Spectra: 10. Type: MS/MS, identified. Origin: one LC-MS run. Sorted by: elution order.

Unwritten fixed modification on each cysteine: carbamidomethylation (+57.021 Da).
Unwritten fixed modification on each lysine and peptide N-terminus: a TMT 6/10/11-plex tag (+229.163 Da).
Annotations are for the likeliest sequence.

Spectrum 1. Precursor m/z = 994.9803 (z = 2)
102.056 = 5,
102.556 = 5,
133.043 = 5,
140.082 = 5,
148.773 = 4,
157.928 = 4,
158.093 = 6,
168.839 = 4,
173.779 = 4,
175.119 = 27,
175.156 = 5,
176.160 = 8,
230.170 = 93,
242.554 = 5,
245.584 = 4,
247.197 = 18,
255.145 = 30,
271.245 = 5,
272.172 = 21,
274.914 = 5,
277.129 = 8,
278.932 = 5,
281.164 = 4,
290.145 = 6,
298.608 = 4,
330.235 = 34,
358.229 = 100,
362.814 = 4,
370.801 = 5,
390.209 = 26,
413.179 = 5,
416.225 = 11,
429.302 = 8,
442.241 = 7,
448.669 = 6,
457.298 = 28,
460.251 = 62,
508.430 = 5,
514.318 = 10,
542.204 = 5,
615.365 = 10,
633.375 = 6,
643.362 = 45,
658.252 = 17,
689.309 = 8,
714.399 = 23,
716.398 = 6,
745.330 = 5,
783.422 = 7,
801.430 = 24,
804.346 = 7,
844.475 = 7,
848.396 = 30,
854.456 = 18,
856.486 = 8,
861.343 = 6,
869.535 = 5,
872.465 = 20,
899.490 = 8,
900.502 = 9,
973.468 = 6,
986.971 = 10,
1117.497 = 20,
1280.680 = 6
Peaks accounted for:
y1 +R	175.119
y2 +P	272.172
y4 +ST	460.251
y7 +CLD	848.396
y10 +PGD	1117.497
b1 +Q	358.229
b2 +V	457.298
b3 +G	514.318
b4 +E	643.362
b5 +A	714.399
b6 +S	801.430
b7 +A	872.465
y1-17	158.093
y2-17	255.145
y4-18	442.241
b6-18	783.422
b7-18	854.456
a1	330.235
a2	429.302
a4	615.365
a7	844.475
int PGDCLD	658.252
imm(E)	102.056
imm(C(cam))	133.043
whole tag	230.170
Peptide: QVGEASAPGDCLDSTPR - 99%
Cleavages seen: 11 of 16
From protein: Rho guanine nucleotide exchange factor 12 (Arhgef12, Q8R4H2)
Protein positions: 689-705
Species: Mus musculus
Neutral mass: 1987.946 Da

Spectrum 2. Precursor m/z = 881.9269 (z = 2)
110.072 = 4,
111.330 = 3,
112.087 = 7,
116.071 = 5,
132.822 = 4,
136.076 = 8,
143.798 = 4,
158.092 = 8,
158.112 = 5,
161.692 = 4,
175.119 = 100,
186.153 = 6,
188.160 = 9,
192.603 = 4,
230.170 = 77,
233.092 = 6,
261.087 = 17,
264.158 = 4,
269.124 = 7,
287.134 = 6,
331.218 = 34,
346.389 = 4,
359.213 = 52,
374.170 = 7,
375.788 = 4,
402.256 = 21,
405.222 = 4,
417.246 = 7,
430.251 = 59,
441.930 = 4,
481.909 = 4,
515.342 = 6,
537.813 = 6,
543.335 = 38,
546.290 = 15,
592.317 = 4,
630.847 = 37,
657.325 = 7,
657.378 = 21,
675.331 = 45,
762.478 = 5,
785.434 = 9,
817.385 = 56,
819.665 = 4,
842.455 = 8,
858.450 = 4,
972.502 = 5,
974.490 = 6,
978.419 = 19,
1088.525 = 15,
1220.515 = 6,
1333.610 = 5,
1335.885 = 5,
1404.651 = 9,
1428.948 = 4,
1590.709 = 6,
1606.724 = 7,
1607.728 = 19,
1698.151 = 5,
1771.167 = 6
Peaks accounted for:
y1 +R	175.119
y3 +LE	417.246
y4 +E	546.290
y5 +E	675.331
y8 +GMD	978.419
y10 +NQ	1220.515
y11 +I	1333.610
y12 +A	1404.651
b1 +E	359.213
b2 +A	430.251
b3 +I	543.335
b4 +N	657.378
b5 +Q	785.434
b6 +G	842.455
b8 +MD	1088.525
y1-17	158.092
y2-17	287.134
y5-18	657.325
a1	331.218
a2	402.256
a3	515.342
imm(R-17)	112.087
whole tag	230.170
Peptide: EAINQGMDEELER - 99%
Cleavages seen: 10 of 12
From protein: Pyruvate dehydrogenase E1 component subunit beta, mitochondrial (Pdhb, Q9D051)
Protein positions: 37-49
Species: Mus musculus
Neutral mass: 1761.839 Da

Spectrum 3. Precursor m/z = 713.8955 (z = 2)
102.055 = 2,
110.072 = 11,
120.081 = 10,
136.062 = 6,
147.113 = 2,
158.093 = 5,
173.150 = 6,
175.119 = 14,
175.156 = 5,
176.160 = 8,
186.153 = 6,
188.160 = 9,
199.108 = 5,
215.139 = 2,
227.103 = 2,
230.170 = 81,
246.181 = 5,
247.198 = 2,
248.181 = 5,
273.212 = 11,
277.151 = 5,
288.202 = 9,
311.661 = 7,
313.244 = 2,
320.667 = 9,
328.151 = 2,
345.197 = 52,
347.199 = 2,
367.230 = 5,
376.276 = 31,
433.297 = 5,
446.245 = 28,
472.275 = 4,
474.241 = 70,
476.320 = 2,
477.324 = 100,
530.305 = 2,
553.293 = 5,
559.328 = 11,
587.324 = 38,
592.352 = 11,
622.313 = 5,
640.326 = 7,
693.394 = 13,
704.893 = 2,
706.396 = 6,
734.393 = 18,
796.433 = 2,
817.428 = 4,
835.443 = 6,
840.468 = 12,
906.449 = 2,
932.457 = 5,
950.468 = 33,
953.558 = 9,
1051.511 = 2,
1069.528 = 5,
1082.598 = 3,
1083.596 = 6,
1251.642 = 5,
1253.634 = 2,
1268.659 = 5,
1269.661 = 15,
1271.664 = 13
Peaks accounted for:
y1 +K	376.276
y2 +T	477.324
y3 +D	592.352
y4 +T	693.394
y5 +F	840.468
y6 +L	953.558
y7 +E	1082.598
b1 +D	345.197
b2 +E	474.241
b3 +L	587.324
b4 +F	734.393
b5 +T	835.443
b6 +D	950.468
b7 +T	1051.511
b5-18	817.428
b6-18	932.457
a2	446.245
a3	559.328
a4	706.396
prec-18^2+	704.893
imm(E)	102.055
imm(F)	120.081
whole tag	230.170
Peptide: DELFTDTK - 99%
Cleavages seen: 7 of 7
From protein: Carnitine O-palmitoyltransferase 2, mitochondrial (Cpt2, P52825)
Protein positions: 232-239
Species: Mus musculus
Neutral mass: 1425.776 Da

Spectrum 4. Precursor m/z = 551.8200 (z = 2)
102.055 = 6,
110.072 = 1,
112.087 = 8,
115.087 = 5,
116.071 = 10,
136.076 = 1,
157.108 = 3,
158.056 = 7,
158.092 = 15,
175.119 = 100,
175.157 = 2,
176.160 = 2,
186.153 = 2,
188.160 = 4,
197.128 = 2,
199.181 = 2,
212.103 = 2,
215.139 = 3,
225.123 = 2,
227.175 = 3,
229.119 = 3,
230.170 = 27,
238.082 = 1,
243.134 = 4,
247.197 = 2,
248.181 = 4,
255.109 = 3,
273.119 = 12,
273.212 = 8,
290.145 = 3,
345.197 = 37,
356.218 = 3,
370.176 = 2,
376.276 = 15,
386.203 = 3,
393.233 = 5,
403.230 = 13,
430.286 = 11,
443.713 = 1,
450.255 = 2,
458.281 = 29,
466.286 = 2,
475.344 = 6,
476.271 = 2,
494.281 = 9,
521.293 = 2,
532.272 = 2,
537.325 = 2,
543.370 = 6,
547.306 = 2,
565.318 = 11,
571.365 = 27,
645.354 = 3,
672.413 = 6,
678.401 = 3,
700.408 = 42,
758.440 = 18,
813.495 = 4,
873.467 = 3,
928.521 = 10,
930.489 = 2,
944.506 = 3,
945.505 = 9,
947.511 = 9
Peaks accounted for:
y1 +R	175.119
y2 +D	290.145
y3 +I	403.230
y4 +E	532.272
y5 +L	645.354
y6 +L	758.440
b1 +D	345.197
b2 +L	458.281
b3 +L	571.365
b4 +E	700.408
b5 +I	813.495
b6 +D	928.521
y1-18	157.108
y1-17	158.092
y2-17	273.119
y3-17	386.203
a2	430.286
a3	543.370
a4	672.413
int LL-28	199.181
int LE-28	215.139
int LE-18	225.123
int LL	227.175
int ID	229.119
int LE	243.134
int LLE	356.218
imm(E)	102.055
imm(R-17)	112.087
whole tag	230.170
Peptide: DLLEIDR - 99%
Cleavages seen: 6 of 6
From protein: Transmembrane anterior posterior transformation protein 1 (Tapt1, Q4VBD2)
Protein positions: 549-555
Species: Mus musculus
Neutral mass: 1101.625 Da

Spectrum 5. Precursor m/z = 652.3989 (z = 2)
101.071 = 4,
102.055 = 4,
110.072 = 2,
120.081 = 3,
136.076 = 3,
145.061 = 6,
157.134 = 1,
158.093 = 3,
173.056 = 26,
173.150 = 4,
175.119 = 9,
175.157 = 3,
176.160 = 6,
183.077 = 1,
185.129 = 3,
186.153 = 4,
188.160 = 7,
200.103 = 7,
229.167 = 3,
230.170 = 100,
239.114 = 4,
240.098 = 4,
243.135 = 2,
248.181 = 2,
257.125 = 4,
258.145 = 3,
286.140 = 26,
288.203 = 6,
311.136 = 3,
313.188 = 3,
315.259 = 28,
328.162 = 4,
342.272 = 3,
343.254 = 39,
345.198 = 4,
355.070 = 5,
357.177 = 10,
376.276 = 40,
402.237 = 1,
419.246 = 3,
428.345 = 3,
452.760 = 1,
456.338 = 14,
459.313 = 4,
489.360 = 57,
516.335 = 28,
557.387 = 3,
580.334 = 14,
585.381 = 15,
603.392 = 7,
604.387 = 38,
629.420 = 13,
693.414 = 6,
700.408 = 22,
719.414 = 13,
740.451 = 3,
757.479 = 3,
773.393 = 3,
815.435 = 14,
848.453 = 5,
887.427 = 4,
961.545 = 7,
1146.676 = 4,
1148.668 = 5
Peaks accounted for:
y1 +K	376.276
y2 +L	489.360
y3 +D	604.387
y4 +D	719.414
y5 +E	848.453
y6 +L	961.545
b1 +I	343.254
b2 +L	456.338
b3 +E	585.381
b4 +D	700.408
b5 +D	815.435
a1	315.259
a2	428.345
a3	557.387
int LE	243.135
imm(E)	102.055
whole tag	230.170
Peptide: ILEDDLK - 99%
Cleavages seen: 6 of 6
From protein: ATP-binding cassette sub-family E member 1 (Abce1, P61222)
Protein positions: 159-165
Species: Mus musculus
Neutral mass: 1302.783 Da

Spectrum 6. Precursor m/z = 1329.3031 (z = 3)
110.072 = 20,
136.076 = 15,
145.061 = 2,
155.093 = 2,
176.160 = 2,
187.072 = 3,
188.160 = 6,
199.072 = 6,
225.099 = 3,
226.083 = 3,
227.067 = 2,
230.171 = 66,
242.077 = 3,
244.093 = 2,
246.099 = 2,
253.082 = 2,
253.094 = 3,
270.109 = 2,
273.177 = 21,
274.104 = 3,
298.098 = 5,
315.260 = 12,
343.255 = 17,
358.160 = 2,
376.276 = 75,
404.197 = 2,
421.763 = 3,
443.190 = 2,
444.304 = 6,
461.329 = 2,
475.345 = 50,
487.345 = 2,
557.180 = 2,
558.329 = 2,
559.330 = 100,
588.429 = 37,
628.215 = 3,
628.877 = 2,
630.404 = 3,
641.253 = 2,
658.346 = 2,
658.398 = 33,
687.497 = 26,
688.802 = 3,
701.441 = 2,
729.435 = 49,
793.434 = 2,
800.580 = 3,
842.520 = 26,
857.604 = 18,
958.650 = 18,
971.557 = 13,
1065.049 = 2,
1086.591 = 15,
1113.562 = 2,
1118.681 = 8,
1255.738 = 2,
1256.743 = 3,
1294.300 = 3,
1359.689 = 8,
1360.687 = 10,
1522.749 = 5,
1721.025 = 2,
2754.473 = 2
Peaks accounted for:
y1 +K	376.276
y2 +V	475.345
y3 +I	588.429
y4 +V	687.497
y5 +I	800.580
y6 +G	857.604
y7 +T	958.650
y8 +C	1118.681
y9 +H	1255.738
y13^2+	793.434
b1 +L	343.255
b2 +T	444.304
b3 +D	559.330
b4 +V	658.398
b5 +A	729.435
b6 +I	842.520
b7 +E	971.557
b8 +D	1086.591
b11 +SGE	1359.689
b12 +Y	1522.749
a1	315.260
a4	630.404
a5	701.441
int SG	145.061
int GE	187.072
int DH-28	225.099
int NE-18	226.083
int NE	244.093
int DH	253.094
int SGE	274.104
int HC	298.098
int IED	358.160
int EAQN	443.190
imm(H)	110.072
imm(Y)	136.076
whole tag	230.171
y9 M+1	1256.743
b11 M+1	1360.687
Peptide: LTDVAIEDSGEYM(ox)CEAQNEAGSDHCTGIVIVK - 99%
Cleavages seen: 20 of 31
From protein: Titin (Ttn, A2ASS6)
Protein positions: 5247-5278
Species: Mus musculus
Neutral mass: 3984.887 Da

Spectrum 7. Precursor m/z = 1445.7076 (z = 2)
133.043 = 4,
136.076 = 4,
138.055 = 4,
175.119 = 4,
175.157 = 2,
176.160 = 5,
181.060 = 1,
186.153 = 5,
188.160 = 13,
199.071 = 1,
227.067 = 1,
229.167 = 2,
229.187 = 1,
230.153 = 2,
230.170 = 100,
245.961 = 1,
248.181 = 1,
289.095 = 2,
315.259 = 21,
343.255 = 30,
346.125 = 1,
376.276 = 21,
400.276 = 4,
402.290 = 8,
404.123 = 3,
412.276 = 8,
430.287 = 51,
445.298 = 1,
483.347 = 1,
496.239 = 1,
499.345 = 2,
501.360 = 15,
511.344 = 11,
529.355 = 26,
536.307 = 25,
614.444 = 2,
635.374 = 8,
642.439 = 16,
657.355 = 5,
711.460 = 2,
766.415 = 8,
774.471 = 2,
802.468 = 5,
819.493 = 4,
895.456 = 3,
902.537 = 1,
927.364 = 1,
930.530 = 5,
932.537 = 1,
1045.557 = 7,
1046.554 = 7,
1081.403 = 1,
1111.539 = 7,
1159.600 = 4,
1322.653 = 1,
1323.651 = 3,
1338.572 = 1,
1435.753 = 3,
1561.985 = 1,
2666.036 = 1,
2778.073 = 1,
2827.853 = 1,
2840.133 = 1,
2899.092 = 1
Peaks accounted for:
y1 +K	376.276
y2 +C	536.307
y3 +V	635.374
y4 +M	766.415
y5 +E	895.456
y7 +SE	1111.539
b1 +L	343.255
b2 +S	430.287
b3 +V	529.355
b4 +L	642.439
b5 +C	802.468
b6 +Q	930.530
b7 +D	1045.557
b8 +N	1159.600
b9 +Y	1322.653
b10 +L	1435.753
b2-18	412.276
b3-18	511.344
a1	315.259
a2	402.290
a3	501.360
a4	614.444
a5	774.471
a6	902.537
int CQ	289.095
int SEE	346.125
int CQD	404.123
imm(C(cam))	133.043
imm(Y)	136.076
whole tag	230.170
b7 M+1	1046.554
Peptide: LSVLCQDNYLTQDSEEMVCK - 99%
Cleavages seen: 16 of 19
From protein: Complement factor H (Cfh, P06909)
Protein positions: 832-851
Species: Mus musculus
Neutral mass: 2889.401 Da

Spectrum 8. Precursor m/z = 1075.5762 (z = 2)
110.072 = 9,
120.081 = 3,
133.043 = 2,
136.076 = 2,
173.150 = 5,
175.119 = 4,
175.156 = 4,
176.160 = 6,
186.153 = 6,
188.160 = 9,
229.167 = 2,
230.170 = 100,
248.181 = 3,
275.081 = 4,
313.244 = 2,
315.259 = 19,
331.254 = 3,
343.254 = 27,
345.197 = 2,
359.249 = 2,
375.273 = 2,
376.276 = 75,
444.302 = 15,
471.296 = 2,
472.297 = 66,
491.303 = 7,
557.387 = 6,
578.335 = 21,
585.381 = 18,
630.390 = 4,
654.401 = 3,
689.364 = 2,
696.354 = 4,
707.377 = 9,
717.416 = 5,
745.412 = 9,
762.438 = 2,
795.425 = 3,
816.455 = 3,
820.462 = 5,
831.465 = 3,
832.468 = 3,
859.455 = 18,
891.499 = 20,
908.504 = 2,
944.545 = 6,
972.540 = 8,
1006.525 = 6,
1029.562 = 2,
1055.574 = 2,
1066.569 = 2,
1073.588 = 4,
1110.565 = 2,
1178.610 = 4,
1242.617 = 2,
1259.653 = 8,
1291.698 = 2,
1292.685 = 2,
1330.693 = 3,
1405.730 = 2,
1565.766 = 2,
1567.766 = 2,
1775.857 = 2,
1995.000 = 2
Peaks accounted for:
y1 +K	376.276
y2 +D	491.303
y3 +S	578.335
y4 +E	707.377
y5 +L	820.462
y6 +A	891.499
y7 +D	1006.525
y9 +TA	1178.610
y10 +L	1291.698
y11 +N	1405.730
y12 +C	1565.766
b1 +L	343.254
b2 +E	472.297
b3 +I	585.381
b4 +C	745.412
b5 +N	859.455
b6 +L	972.540
b7 +T	1073.588
b9 +AD	1259.653
b10 +A	1330.693
y1-17	359.249
y4-18	689.364
b7-18	1055.574
b9-17	1242.617
a1	315.259
a2	444.302
a3	557.387
a4	717.416
a5	831.465
a6	944.545
prec-18^2+	1066.569
int CN	275.081
imm(C(cam))	133.043
whole tag	230.170
Peptide: LEICNLTADALESDK - 99%
Cleavages seen: 14 of 14
From protein: Calpain-3 (Capn3, Q64691)
Protein positions: 411-425
Species: Mus musculus
Neutral mass: 2149.138 Da

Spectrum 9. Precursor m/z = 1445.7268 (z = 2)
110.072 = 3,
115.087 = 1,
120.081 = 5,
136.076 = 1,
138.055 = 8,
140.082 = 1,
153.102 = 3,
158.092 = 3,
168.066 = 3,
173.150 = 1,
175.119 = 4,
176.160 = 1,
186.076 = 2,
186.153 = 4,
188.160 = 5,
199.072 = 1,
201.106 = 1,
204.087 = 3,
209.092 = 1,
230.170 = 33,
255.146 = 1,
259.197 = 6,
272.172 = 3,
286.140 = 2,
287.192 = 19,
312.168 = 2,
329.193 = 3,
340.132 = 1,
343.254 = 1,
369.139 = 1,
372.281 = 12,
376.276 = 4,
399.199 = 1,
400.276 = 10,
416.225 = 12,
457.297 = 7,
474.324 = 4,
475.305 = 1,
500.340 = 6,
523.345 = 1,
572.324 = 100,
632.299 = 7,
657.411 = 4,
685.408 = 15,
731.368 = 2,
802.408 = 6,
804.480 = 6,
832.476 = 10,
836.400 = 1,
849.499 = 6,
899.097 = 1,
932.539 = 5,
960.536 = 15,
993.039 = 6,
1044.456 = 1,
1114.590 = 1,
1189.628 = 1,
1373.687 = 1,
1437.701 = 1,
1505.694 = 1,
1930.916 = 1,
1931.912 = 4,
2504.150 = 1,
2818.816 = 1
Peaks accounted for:
y1 +R	175.119
y2 +P	272.172
y3 +G	329.193
y4 +S	416.225
y6 +SE	632.299
y7 +V	731.368
y8 +A	802.408
y11 +AQL	1114.590
y18	1930.916
b1 +G	287.192
b2 +L	400.276
b3 +G	457.297
b4 +D	572.324
b5 +I	685.408
b6 +F	832.476
b7 +Q	960.536
y1-17	158.092
y2-17	255.146
y3-17	312.168
y4-17	399.199
b11-17	1373.687
a1	259.197
a2	372.281
a5	657.411
a6	804.480
a7	932.539
int LGD	286.140
imm(F)	120.081
whole tag	230.170
Peptide: GLGDIFQPMTTEEQAQLAVSESGPR - 99%
Cleavages seen: 15 of 24
From protein: Perilipin-4 (Plin4, O88492)
Protein positions: 1191-1215
Species: Mus musculus
Neutral mass: 2889.439 Da

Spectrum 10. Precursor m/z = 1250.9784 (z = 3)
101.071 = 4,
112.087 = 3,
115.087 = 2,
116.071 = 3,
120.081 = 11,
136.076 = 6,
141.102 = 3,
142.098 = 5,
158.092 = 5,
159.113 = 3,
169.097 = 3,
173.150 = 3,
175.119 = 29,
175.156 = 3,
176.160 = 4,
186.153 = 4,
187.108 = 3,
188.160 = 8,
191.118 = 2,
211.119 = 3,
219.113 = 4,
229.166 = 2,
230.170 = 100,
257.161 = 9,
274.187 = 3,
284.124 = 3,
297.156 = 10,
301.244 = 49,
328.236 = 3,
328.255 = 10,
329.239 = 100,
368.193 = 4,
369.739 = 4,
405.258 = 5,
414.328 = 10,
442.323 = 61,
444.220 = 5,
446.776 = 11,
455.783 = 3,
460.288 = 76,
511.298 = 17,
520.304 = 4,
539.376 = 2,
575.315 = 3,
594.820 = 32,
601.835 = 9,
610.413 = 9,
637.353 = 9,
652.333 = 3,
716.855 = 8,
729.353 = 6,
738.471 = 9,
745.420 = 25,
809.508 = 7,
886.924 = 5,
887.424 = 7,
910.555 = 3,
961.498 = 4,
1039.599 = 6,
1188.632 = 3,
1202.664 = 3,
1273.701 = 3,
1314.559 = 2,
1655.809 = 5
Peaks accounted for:
y1 +R	175.119
y2 +V	274.187
y4 +SV	460.288
y5 +D	575.315
y7 +AV	745.420
y9 +TD	961.498
y11 +AR	1188.632
y11^2+	594.820
y12^2+ +D	652.333
y13^2+ +E	716.855
y16^2+ +PQD	886.924
b1 +V	329.239
b2 +L	442.323
b3 +P	539.376
b4 +A	610.413
b5 +Q	738.471
b6 +A	809.508
b7 +T	910.555
b8 +E	1039.599
b9 +Y	1202.664
b10 +A	1273.701
y1-17	158.092
y2-17	257.161
a1	301.244
a2	414.328
int PA-28	141.102
int SV-28	159.113
int PA	169.097
int SV	187.108
int AF-28	191.118
int AF	219.113
int PAQ	297.156
int PAQA	368.193
int DART	444.220
imm(Q)	101.071
imm(R-17)	112.087
imm(F)	120.081
imm(Y)	136.076
whole tag	230.170
y16^2+ M+1	887.424
Peptide: VLPAQATEYAFAFIQVPQDEDARTDAVDSVVR - 99%
Cleavages seen: 20 of 31
From protein: Staphylococcal nuclease domain-containing protein 1 (Snd1, Q78PY7)
Protein positions: 788-819
Species: Mus musculus
Neutral mass: 3749.913 Da

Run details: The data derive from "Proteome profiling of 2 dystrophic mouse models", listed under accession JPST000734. Organism of origin: Mus musculus. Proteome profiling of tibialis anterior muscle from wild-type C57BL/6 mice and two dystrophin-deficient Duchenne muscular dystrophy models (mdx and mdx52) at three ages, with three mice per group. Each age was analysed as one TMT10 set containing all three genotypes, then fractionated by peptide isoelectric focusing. Proteolytic enzyme: trypsin. Fragmentation: HCD; instrument: Q Exactive.